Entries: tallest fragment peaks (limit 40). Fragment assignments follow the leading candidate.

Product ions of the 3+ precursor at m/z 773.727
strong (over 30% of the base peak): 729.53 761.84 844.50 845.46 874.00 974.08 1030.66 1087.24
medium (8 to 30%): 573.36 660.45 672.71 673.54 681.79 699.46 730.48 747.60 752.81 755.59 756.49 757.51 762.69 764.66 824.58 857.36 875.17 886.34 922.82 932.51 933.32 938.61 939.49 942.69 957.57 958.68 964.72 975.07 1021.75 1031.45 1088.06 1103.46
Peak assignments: 573.36 [y5], 729.53 [y7], 844.50 [y8], 957.57 [y9], 922.82 [y18^2], 660.45 [b6], 681.79 [b13^2], 824.58 [b16^2], 874.00 [b17^2], 938.61 [b18^2], 974.08 [b19^2], 1030.66 [b20^2], 1087.24 [b21^2], 1021.75 [b20-H2O^2], 730.48 [y7 isotope], 845.46 [y8 isotope]
Sequence: QEAFLANTDLGDSLDGVEALIK
Estimated probability: 90%
Chemical formula: C101H163N25O37; Matched intensity: 57%; Bonds covered: 11 of 21; Source protein: Spectrin alpha chain (CGI_10025721, K1R401); Residues: 499-520

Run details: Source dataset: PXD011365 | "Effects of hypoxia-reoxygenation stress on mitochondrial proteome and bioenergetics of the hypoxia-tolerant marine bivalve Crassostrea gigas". Species sampled: Magallana gigas. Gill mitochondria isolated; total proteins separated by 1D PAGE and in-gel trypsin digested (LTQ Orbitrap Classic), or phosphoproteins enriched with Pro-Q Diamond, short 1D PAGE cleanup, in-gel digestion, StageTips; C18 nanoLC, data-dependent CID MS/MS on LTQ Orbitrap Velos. Recorded for this sample: material: gill mitochondria; extract: phosphoprotein-enriched mitochondrial proteins. Digestion protease: trypsin. Low-resolution MS/MS; allow 0.5 m/z on fragment masses.